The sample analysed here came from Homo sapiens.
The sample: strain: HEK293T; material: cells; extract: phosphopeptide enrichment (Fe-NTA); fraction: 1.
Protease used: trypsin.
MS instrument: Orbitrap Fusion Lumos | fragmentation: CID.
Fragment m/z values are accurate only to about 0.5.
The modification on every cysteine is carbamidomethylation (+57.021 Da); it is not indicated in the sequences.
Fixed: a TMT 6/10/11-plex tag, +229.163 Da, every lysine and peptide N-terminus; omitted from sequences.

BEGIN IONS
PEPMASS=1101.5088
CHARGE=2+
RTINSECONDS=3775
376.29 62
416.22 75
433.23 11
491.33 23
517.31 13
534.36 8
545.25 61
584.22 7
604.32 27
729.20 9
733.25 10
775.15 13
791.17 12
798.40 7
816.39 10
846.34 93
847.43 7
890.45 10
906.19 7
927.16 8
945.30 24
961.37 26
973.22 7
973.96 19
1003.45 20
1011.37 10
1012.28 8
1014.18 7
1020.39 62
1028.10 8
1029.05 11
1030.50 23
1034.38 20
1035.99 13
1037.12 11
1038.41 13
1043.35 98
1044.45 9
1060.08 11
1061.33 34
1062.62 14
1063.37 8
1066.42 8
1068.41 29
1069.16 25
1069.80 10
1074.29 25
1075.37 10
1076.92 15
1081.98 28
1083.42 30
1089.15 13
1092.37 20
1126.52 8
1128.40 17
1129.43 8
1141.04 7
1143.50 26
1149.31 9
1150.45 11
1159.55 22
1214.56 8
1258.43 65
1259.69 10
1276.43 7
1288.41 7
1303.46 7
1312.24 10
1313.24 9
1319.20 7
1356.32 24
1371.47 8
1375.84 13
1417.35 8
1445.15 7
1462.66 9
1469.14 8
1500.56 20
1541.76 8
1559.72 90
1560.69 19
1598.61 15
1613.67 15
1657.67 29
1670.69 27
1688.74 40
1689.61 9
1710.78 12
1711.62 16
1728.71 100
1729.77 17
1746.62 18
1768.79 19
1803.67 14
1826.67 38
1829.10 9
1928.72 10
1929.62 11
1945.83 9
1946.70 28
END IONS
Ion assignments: y1 376.29; y2 491.33; y3 604.32; y4 733.25; y5 846.34; y6 961.37; y7 1128.40; y12 1657.67; b2 416.22; b3 545.25; b5 729.20; b6 816.39; b7 945.30; b8 1074.29; b10 1356.32; b12 1598.61; b13 1711.62; b14 1826.67; y7-H3PO4 1030.50; y8-H3PO4 1159.55; y9-H3PO4 1288.41; y11-H3PO4 1462.66; y12-H3PO4 1559.72; y13-H3PO4 1688.74; y13-H2O 1768.79; y14-H3PO4 1803.67; b6-H2O 798.40; b7-H2O 927.16; b9-H3PO4 1143.50; b10-H3PO4 1258.43; b11-H3PO4 1371.47; b12-H3PO4 1500.56; b13-H3PO4 1613.67; b14-H3PO4 1728.71; a3 517.31; precursor-H2O(2+) 1092.37; y5 isotope 847.43; b8 isotope 1075.37; y7 isotope 1129.43; y13-H3PO4 isotope 1689.61; b14-H3PO4 isotope 1729.77
Matches: {"ADEPSSEES[Phospho]DLEIDK": "near certain, 99%"}
Mods: phosphorylation on S9
Formula: C83[13C]8H147N18[15N]2O40P
Precursor error: +0.0 ppm
Bonds covered: 12 of 14
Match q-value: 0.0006
Observed mass: 2201.003 Da
Order not shown by the fragments: A1-D2, P4-S5